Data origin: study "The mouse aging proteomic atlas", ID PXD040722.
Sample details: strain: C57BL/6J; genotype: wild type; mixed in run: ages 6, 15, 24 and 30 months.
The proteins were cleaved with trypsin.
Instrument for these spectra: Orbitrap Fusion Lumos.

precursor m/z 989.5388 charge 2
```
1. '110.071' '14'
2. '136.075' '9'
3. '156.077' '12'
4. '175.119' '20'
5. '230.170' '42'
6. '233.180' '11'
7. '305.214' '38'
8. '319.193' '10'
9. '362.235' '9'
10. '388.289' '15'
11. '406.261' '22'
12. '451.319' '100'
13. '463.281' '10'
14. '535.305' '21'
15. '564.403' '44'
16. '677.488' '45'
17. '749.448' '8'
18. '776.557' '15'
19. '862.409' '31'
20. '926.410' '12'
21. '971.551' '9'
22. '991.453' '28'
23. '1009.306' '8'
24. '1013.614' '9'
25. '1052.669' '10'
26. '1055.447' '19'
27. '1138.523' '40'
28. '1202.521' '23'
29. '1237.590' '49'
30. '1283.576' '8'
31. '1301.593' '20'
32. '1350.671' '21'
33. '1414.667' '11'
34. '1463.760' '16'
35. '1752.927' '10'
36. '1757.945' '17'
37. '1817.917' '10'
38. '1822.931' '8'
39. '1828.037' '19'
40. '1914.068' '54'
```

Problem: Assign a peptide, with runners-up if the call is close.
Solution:
#1 [TMTpro]-TEM[Oxidation]EN[Deamidated]EFVLIK[TMTpro]	very high, 98%

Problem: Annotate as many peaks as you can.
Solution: 305.21 (intact tag), 406.26 (b1), 451.32 (y1), 535.31 (b2), 564.40 (y2), 677.49 (y3), 776.56 (y4), 862.41 (b5-CH4SO), 926.41 (b5), 991.45 (b6-CH4SO), 1052.67 (y6), 1055.45 (b6), 1138.52 (b7-CH4SO), 1202.52 (b7), 1237.59 (b8-CH4SO), 1283.58 (b8-H2O), 1301.59 (b8), 1350.67 (b9-CH4SO), 1414.67 (b9), 1463.76 (b10-CH4SO)

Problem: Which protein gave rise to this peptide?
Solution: Keratin, type II cytoskeletal 8 (Krt8, P11679), residues 193 to 203.

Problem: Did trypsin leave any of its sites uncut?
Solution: Zero.